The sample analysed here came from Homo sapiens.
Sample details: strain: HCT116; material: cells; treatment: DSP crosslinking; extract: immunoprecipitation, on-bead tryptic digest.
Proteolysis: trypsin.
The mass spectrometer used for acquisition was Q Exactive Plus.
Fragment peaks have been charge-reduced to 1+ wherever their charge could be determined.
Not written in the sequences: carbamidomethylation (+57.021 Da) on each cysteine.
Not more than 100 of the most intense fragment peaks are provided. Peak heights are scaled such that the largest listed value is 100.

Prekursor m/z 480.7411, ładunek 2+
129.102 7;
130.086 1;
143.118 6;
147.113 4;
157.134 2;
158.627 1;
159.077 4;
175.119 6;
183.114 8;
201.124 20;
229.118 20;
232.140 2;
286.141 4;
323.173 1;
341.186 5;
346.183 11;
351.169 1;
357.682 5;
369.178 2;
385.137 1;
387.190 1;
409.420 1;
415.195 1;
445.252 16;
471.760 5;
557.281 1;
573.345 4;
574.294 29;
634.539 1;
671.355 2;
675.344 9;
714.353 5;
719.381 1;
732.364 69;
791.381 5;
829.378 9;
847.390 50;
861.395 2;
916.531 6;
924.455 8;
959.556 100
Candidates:
- LDGTEVNGR, 0.99
Modifications: none | Elemental formula: C38H65N13O16 | Monoisotopic mass: 959.4672 Da | Explained intensity: 60% | Backbone bonds with an ion: 8 of 8 | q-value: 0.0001 | Protein: Serine/arginine-rich splicing factor 4 (SRSF4, Q08170) | Species: Homo sapiens | Residues whose order the peaks leave open: none
Peak identities: 159.077 [internal-GT], 175.119 [y1], 201.124 [a2], 229.118 [b2], 232.140 [y2], 286.141 [b3], 346.183 [y3], 357.682 [y7-H2O 2+], 369.178 [b4-H2O], 387.190 [b4], 415.195 [y8-H2O 2+], 445.252 [y4], 574.294 [y5], 675.344 [y6], 714.353 [y7-H2O], 732.364 [y7], 829.378 [y8-H2O], 847.390 [y8]